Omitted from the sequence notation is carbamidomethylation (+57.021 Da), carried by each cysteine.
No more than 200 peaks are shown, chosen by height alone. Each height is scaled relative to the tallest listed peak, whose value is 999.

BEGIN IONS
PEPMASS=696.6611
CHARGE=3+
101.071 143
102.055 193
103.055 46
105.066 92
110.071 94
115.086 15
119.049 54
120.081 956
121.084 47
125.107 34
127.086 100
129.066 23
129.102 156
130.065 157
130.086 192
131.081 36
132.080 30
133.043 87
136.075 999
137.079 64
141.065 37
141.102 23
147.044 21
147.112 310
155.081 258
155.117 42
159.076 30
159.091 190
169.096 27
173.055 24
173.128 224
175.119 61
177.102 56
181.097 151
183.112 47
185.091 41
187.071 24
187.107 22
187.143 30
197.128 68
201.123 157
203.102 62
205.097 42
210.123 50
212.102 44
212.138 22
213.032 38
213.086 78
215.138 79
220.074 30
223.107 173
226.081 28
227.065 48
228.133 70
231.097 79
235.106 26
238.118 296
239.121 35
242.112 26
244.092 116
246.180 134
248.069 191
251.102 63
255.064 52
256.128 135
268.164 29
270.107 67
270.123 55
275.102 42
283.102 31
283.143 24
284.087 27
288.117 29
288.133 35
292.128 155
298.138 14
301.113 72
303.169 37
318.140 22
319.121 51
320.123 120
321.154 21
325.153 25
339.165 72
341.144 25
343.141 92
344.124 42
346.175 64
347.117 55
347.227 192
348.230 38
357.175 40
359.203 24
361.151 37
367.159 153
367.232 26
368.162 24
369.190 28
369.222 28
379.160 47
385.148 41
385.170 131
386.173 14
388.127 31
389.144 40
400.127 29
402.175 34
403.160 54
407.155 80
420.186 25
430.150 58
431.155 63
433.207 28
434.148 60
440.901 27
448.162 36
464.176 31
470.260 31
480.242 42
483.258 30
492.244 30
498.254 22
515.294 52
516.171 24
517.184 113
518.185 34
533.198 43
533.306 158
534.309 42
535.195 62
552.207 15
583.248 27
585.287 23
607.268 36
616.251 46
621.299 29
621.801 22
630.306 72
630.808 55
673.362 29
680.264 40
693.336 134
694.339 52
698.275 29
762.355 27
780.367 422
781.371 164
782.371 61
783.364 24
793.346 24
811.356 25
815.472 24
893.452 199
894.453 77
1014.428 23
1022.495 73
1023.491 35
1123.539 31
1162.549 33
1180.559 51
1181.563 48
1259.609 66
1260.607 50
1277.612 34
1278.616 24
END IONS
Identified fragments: 147.11 (y1 +K); 246.18 (y2 +V); 347.23 (y3 +T); 533.31 (y4 +W); 693.34 (y5 +C); 780.37 (y6 +S); 893.45 (y7 +I); 1022.50 (y8 +E); 1123.54 (y9 +T); 1180.56 (y10 +G); 1277.61 (y11 +P); 201.12 (b2 +LS); 492.24 (b4 +YQ); 607.27 (b5 +D); 811.36 (b7 +GF); 129.10 (y1-18); 130.09 (y1-17); 515.29 (y4-18); 762.36 (y6-18); 1162.55 (y10-18); 1259.61 (y11-18); 630.31 (y11-18^2); 183.11 (b2-18); 346.18 (b3-18); 793.35 (b7-18); 173.13 (a2); 783.36 (a7); 127.09 (internal-PG-28); 131.08 (internal-GT-28); 141.07 (internal-GT-18); 155.08 (internal-PG); 159.08 (internal-GT); 173.06 (internal-DG); 177.10 (internal-GF-28); 203.10 (internal-TE-28); 205.10 (internal-GF); 213.09 (internal-TE-18); 220.07 (internal-SC-28); 223.11 (internal-SY-28); 231.10 (internal-TE); 238.12 (internal-PGT-18); 244.09 (internal-QD); 248.07 (internal-SC); 251.10 (internal-SY); 256.13 (internal-PGT); 270.11 (internal-GTE-18); 270.12 (internal-WT-18); 288.12 (internal-GTE); 288.13 (internal-WT); 292.13 (internal-YQ); 301.11 (internal-QDG); 319.12 (internal-CW-28); 320.12 (internal-DGF); 343.14 (internal-ISC-18); 347.12 (internal-CW); 361.15 (internal-ISC); 379.16 (internal-SYQ); 385.17 (internal-PGTE); 407.16 (internal-YQD); 430.15 (internal-CWT-18); 434.15 (internal-SCW); 448.16 (internal-CWT); 464.18 (internal-YQDG); 498.25 (internal-PGTEI); 535.20 (internal-SCWT); 585.29 (internal-PGTEIS); 101.07 (imm Q); 102.06 (imm E); 120.08 (imm F); 133.04 (imm C(cam)); 136.08 (imm Y); 159.09 (imm W); 121.08 (imm F isotope); 137.08 (imm Y isotope); 239.12 (internal-PGT-18 isotope); 348.23 (y3 isotope); 386.17 (internal-PGTE isotope); 534.31 (y4 isotope); 630.81 (y11-18^2 isotope); 694.34 (y5 isotope); 781.37 (y6 isotope); 782.37 (y6 2nd isotope); 894.45 (y7 isotope); 1023.49 (y8 isotope); 1181.56 (y10 isotope); 1260.61 (y11-18 isotope); 1278.62 (y11 isotope)
Interpretation: LSYQDGFPGTEISCWTVK [secure, 99%]
Modifications: only the fixed ones
Elemental formula: C94H138N22O30S
Calculated mass: 2086.9670 Da
Matched intensity: 74%
Backbone bonds with an ion: 14 of 17
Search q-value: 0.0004
Protein match: Inter alpha-trypsin inhibitor, heavy chain 4 (Itih4, F7EYF5)
Location: 915-932
Precursor neutral mass: 2086.961 Da
Order not fixed by the main ion series: L1-S2, Y3-Q4, G6-F7

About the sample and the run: Taxon: Rattus norvegicus. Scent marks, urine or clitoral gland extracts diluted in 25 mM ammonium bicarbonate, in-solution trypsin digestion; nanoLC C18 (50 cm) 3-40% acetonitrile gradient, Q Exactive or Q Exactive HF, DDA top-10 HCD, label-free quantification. Sample details: method: nanoLC-MS/MS, data-dependent acquisition, label-free. enzyme=trypsin.